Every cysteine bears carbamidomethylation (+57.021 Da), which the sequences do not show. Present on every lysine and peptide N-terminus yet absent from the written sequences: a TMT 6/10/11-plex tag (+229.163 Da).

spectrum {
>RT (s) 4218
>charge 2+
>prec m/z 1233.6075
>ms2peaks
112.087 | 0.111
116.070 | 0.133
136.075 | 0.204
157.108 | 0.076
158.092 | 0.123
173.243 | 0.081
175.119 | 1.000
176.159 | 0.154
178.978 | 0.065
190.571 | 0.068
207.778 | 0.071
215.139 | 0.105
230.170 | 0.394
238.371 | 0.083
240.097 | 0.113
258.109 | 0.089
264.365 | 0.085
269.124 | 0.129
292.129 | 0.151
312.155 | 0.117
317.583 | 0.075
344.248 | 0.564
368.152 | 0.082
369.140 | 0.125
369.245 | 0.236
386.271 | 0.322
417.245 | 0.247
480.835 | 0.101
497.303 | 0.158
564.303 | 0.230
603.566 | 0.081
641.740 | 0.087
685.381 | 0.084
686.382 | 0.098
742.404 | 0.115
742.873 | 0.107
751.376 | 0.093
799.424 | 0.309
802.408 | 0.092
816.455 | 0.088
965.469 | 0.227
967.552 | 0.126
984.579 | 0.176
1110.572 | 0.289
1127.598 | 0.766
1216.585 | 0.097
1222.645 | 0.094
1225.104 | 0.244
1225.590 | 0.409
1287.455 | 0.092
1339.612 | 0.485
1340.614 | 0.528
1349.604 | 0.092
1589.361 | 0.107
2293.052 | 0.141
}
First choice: RQTSGGPVDASSEYQQELER
Estimated probability: 0.90
Alternatives: nothing close
Molecular formula: C99[13C]4H165N30[15N]O39
Calculated mass: 2465.1985 Da
Mass error: +0.8 ppm
Explained intensity: 59%
Bonds covered: 7 of 19
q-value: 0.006
Neutral mass: 2465.200 Da
Fragment ions:
  112.087 imm. R-NH3
  136.075 imm. Y
  157.108 y1-H2O
  158.092 y1-NH3
  175.119 y1
  230.170 intact tag
  240.097 int. QE-H2O
  258.109 int. QE
  292.129 int. YQ
  312.155 int. PVD
  386.271 b1
  417.245 y3
  497.303 b2-NH3
  685.381 b4-NH3
  742.404 b5-NH3
  751.376 b13++
  799.424 b6-NH3
  802.408 y6
  816.455 b6
  965.469 y7
  1110.572 b9-NH3
  1127.598 b9
  1339.612 y11
  1340.614 y11 iso1

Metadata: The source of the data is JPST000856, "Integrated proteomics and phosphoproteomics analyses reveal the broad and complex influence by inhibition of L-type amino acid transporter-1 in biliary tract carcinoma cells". The biological material was derived from Homo sapiens. Experimental condition: strain: KKU-213; material: biliary tract cancer cells; extract: whole proteome. Proteins were proteolysed with trypsin. Spectra were acquired on Q Exactive.